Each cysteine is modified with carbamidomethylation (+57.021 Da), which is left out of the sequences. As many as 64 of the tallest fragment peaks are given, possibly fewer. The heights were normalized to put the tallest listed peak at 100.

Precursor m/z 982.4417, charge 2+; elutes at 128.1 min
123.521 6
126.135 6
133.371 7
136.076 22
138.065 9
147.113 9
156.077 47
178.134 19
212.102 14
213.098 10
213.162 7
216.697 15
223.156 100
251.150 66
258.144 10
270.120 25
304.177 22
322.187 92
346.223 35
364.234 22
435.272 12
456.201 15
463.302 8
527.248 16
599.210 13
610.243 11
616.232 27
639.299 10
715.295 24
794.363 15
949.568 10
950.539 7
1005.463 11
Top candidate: ALHIDEDPNMIVCWGGH
Certainty: 99%
Other candidates: none
Mods: only the fixed ones
Chemical formula: C85H126N24O26S2
Mass error: -1.4 ppm
Intensity explained: 71%
Cleavages seen: 10 of 16
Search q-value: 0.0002
Protein's organism: Proteus mirabilis
Measured neutral mass: 1962.869 Da
Specificity: one end was not made by the enzyme
Peak identities: 138.065: y1-H2O, 156.077: y1, 212.102: internal PN, 213.098: y2, 223.156: internal LH-CO, 251.150: internal LH, 270.120: y3, 304.177: b3-H2O, 322.187: b3, 364.234: internal LHI, 435.272: b4, 456.201: y4, 616.232: y5, 715.295: y6, 794.363: b7, 1005.463: b9

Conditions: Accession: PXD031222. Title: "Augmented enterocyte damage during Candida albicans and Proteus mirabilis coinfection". Organisms in this study: Candida albicans and Proteus mirabilis HI4320. Sample details: strain: HI4320; medium: KBM cell culture medium; treatment: none (unconditioned medium); time: 5 h. The sample was digested using trypsin. These spectra were measured on Q Exactive HF.